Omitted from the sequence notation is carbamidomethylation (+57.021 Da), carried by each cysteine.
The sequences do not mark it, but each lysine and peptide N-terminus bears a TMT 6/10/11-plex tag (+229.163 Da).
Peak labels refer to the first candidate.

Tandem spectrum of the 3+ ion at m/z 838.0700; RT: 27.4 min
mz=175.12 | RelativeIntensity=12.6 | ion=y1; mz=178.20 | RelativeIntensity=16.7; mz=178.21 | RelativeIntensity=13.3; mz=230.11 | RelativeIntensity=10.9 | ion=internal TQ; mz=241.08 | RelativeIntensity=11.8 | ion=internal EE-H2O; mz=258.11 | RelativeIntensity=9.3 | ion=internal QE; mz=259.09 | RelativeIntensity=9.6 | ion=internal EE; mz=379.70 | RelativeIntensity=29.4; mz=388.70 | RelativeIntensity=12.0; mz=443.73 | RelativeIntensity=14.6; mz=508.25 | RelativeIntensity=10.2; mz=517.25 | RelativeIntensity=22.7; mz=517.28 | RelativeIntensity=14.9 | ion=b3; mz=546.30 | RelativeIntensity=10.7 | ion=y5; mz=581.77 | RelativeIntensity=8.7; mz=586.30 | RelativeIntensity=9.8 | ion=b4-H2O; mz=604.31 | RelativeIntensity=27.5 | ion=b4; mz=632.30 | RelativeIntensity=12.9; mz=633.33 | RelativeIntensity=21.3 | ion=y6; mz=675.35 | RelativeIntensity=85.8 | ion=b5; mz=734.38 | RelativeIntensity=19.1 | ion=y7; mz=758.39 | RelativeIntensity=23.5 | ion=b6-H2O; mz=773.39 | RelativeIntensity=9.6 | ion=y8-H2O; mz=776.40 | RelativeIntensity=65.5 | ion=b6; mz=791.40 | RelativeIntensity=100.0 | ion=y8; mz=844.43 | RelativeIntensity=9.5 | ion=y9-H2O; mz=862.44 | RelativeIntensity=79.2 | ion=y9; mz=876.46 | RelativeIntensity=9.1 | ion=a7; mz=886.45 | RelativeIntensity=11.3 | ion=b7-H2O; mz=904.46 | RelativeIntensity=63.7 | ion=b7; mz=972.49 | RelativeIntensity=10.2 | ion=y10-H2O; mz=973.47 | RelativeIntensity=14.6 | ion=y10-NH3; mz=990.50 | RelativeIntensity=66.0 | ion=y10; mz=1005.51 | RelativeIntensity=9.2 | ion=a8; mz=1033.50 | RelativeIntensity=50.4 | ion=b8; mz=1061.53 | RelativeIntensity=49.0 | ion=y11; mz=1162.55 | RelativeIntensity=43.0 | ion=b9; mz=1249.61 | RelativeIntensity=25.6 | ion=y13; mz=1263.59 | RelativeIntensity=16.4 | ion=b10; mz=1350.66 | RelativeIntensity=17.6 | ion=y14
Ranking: {"GETSATQEETSTAQAGTSTAQAR": 0.99}
Modifications: only the fixed ones | Monoisotopic mass: 2511.1888 Da | Mass error: -0.2 ppm | Explained intensity: 87% | Order taken from the database: G1-T3, S11-T12, T19-A22

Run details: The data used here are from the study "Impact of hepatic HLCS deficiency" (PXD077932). Sample source (organism): Mus musculus. Conditions of this sample: run type: fraction series; material: liver; genotype: Hlcs floxed; time: 24 h fasted; tmt mix: eGFP-injected control and iCre-injected Hlcs liver knockout; fraction: 22. Proteolysis was carried out with trypsin. Note that the data were acquired on Orbitrap Fusion Lumos with HCD fragmentation.